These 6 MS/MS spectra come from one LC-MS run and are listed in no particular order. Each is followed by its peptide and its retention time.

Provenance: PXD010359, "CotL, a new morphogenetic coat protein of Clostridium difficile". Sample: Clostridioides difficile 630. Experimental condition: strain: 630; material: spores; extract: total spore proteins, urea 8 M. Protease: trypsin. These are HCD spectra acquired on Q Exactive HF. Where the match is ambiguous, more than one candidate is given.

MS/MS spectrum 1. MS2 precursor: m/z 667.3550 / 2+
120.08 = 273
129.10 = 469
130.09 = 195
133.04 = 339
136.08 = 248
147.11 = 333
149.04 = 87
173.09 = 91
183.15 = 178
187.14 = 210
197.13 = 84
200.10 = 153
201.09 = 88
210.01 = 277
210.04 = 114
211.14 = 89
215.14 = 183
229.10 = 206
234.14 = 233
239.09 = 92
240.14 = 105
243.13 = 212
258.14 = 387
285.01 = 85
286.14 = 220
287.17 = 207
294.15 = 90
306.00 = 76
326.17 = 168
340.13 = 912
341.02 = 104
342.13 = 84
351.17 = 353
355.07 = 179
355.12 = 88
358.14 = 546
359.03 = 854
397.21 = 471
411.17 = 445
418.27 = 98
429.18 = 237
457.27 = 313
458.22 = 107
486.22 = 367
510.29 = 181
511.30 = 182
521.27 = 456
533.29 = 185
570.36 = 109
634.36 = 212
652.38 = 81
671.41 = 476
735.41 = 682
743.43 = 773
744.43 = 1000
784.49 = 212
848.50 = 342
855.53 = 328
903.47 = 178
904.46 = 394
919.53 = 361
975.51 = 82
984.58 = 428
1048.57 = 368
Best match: N[+0.9840]GIEAITLGIGM[+15.9949]K, firm
Peak assignments: y1-H2O (129.10); y1-NH3 (130.09); y1 (147.11); a3 (258.14); b3 (286.14); y3-CH4SO (287.17); y2 (294.15); y3 (351.17); y5-CH4SO (457.27); a5 (458.22); b5 (486.22); y5 (521.27); y6-CH4SO (570.36); y6 (634.36); y7 (735.41); y8-CH4SO (784.49); y8 (848.50); y9-CH4SO (855.53); y9 (919.53); y10 (1048.57)
Retention time: 83.6 min

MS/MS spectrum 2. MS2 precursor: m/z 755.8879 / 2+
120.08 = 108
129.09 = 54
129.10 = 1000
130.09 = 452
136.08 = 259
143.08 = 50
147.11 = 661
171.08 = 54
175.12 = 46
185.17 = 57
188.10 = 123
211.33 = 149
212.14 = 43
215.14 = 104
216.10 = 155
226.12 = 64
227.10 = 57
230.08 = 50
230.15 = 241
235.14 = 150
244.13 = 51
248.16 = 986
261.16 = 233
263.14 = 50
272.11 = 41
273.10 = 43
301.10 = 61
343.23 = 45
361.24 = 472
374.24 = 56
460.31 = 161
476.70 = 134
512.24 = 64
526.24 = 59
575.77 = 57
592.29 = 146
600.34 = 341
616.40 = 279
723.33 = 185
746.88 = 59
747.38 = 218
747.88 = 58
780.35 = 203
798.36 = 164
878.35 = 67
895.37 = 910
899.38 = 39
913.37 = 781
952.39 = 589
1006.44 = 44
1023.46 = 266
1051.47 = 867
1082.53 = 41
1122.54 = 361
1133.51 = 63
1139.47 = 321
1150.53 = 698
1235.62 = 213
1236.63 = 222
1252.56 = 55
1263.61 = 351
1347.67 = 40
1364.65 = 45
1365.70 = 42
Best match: RNSAYMGN[+0.9840]GVVLTK, firm
Peak assignments: y1-H2O (129.10); y1-NH3 (130.09); imm(Y) (136.08); y1 (147.11); int(LT) (215.14); int(GN[+0.9840]G) (230.08); y2-H2O (230.15); y2 (248.16); y3-H2O (343.23); y3 (361.24); y4 (460.31); b9 2+ (476.70); b10 2+ (526.24); b11 2+ (575.77); b5 (592.29); y6 (616.40); b6 (723.33); precursor-H2O 2+ (746.88); precursor-NH3 2+ (747.38); b7 (780.35); b8-NH3 (878.35); b8 (895.37); b9 (952.39); a10 (1023.46); b10 (1051.47); a11 (1122.54); b11-NH3 (1133.51); b11 (1150.53); a12 (1235.62); a12 isotope (1236.63); b12 (1263.61); b13 (1364.65)
Retention time: 41.5 min

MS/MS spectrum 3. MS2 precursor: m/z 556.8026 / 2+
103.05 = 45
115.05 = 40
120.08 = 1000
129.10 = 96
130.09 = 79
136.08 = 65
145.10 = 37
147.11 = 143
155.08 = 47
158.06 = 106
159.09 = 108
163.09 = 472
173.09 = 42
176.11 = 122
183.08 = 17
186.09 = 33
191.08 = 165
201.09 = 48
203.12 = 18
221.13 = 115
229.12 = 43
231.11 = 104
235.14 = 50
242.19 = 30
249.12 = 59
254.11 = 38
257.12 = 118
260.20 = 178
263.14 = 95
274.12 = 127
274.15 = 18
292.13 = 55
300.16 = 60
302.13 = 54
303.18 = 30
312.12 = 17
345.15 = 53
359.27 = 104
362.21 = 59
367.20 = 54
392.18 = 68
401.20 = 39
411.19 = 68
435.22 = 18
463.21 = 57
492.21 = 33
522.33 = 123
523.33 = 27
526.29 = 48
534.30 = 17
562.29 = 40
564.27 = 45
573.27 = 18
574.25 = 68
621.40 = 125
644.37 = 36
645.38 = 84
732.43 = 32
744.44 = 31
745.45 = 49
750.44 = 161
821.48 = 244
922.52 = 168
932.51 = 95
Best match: [+43.0058]-FTAEVYVLK, good
Peak assignments: imm(F) (120.08); y1-H2O (129.10); y1-NH3 (130.09); imm(Y) (136.08); int(TA-CO) (145.10); y1 (147.11); int(TA-H2O) (155.08); a1 (163.09); int(TA) (173.09); int(AE-H2O) (183.08); b1 (191.08); int(AE) (201.09); int(EV) (229.12); int(VY-CO) (235.14); y2-H2O (242.19); y2 (260.20); int(VY) (263.14); b2-H2O (274.12); b2 (292.13); int(AEV) (300.16); int(TAE) (302.13); b3-H2O (345.15); y3 (359.27); int(VYV) (362.21); int(EVY) (392.18); int(TAEV) (401.20); b4 (492.21); y4 (522.33); b5-H2O (573.27); y5 (621.40); y6-H2O (732.43); y6 (750.44); y7 (821.48); y8 (922.52)
Retention time: 90.4 min

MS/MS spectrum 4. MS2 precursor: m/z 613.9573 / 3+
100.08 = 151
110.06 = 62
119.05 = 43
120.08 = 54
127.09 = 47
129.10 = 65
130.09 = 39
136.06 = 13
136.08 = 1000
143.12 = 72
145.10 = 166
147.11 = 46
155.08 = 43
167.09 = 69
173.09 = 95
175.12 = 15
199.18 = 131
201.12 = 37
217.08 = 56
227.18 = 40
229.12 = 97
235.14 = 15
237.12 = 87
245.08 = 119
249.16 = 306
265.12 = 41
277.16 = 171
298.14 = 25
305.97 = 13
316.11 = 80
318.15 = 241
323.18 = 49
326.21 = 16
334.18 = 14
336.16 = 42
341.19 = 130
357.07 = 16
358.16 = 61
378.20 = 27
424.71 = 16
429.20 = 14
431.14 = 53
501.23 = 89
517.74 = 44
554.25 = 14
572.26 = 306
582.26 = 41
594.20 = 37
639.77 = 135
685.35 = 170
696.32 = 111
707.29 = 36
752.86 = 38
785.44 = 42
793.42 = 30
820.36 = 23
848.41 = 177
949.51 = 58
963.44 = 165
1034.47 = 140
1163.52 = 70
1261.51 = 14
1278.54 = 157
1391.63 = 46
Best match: ATYLIDEADYIAC[+57.0215]H[+57.0215]K, good
Peak assignments: y1-H2O (129.10); y1-NH3 (130.09); imm(Y) (136.08); a2 (145.10); y1 (147.11); b2-H2O (155.08); b2 (173.09); int(LI-CO) (199.18); int(ID-CO) (201.12); int(DE-CO) (217.08); int(LI) (227.18); int(ID) (229.12); int(TY-CO) (237.12); int(DE) (245.08); int(YL-CO) (249.16); int(TY) (265.12); int(YL) (277.16); int(DEA) (316.11); b3-H2O (318.15); y2-H2O (323.18); b3 (336.16); y2 (341.19); int(IDE) (358.16); int(TYL) (378.20); y6 2+ (424.71); int(IDEA) (429.20); int(DEAD) (431.14); y3 (501.23); y8 2+ (517.74); y4-H2O (554.25); y4 (572.26); y9 2+ (582.26); y10 2+ (639.77); y5 (685.35); y11 2+ (696.32); y12 2+ (752.86); y6 (848.41); y7 (963.44); y8 (1034.47); y9 (1163.52); y10-NH3 (1261.51); y10 (1278.54); y11 (1391.63)
Retention time: 66.6 min

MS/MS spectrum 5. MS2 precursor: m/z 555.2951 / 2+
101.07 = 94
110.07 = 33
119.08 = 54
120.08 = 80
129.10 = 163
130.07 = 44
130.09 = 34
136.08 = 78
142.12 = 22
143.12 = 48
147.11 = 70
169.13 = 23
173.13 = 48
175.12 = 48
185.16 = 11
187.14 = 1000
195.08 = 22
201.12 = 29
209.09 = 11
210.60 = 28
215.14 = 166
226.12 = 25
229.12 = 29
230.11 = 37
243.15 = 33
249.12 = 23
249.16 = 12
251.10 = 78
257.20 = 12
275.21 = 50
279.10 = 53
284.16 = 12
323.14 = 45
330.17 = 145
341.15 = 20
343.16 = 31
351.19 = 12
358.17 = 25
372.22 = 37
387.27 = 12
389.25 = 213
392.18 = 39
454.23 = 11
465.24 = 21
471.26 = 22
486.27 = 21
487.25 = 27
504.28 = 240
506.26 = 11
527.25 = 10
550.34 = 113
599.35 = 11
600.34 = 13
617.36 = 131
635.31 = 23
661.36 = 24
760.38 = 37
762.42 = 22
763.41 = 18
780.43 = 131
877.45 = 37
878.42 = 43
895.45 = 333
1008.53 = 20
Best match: TLDYLN[+0.9840]NKK, good
Peak assignments: y1-H2O (129.10); y1-NH3 (130.09); imm(Y) (136.08); y1 (147.11); a2 (187.14); int(LD-CO) (201.12); b2 (215.14); int(LD) (229.12); int(NK) (243.15); int(DY-CO) (251.10); y2-H2O (257.20); y2 (275.21); int(DY) (279.10); b3 (330.17); int(LN[+0.9840]N) (343.16); int(N[+0.9840]NK) (358.17); y3-NH3 (372.22); y3 (389.25); int(LDY) (392.18); int(LN[+0.9840]NK) (471.26); y4-H2O (486.27); y4-NH3 (487.25); y4 (504.28); y5-NH3 (600.34); y5 (617.36); y6 (780.43); y7-H2O (877.45); y7-NH3 (878.42); y7 (895.45); y8 (1008.53)
Retention time: 28.9 min

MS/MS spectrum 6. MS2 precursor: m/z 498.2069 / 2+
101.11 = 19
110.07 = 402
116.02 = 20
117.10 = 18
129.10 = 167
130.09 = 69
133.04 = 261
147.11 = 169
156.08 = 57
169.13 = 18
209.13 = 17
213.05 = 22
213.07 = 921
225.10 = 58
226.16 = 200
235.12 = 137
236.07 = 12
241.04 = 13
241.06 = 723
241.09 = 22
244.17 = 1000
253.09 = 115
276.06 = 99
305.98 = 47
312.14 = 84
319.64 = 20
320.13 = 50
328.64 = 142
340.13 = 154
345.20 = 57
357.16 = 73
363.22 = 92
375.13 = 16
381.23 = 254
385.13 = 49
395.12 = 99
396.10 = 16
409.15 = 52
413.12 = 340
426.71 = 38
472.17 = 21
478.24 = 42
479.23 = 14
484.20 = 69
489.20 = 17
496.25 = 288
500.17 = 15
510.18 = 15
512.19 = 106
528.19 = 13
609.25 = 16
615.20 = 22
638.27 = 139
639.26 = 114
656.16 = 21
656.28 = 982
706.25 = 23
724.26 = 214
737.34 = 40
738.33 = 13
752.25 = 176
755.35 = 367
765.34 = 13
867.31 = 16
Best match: C[+39.9949]PVC[+57.0215]DHPK, good
Peak assignments: imm(K) (101.11); imm(H) (110.07); a1 (116.02); y1-H2O (129.10); y1-NH3 (130.09); imm(C(cam)) (133.04); y1 (147.11); a2 (213.07); int(DH-CO) (225.10); y2-H2O (226.16); int(HP) (235.12); b2 (241.06); y2 (244.17); int(DH) (253.09); int(C[+57.0215]D) (276.06); a3 (312.14); y5-H2O 2+ (319.64); y5-NH3 2+ (320.13); y5 2+ (328.64); b3 (340.13); int(PVC[+57.0215]) (357.16); y3-H2O (363.22); int(VC[+57.0215]D) (375.13); y3 (381.23); int(C[+57.0215]DH) (413.12); y7 2+ (426.71); y4-H2O (478.24); precursor-H2O 2+ (489.20); y4 (496.25); b4 (500.17); int(C[+57.0215]DHP) (510.18); int(VC[+57.0215]DH) (512.19); int(PVC[+57.0215]DH) (609.25); b5 (615.20); y5-H2O (638.27); y5-NH3 (639.26); y5 (656.28); a6 (724.26); y6-H2O (737.34); y6-NH3 (738.33); b6 (752.25); y6 (755.35)
Retention time: 23.0 min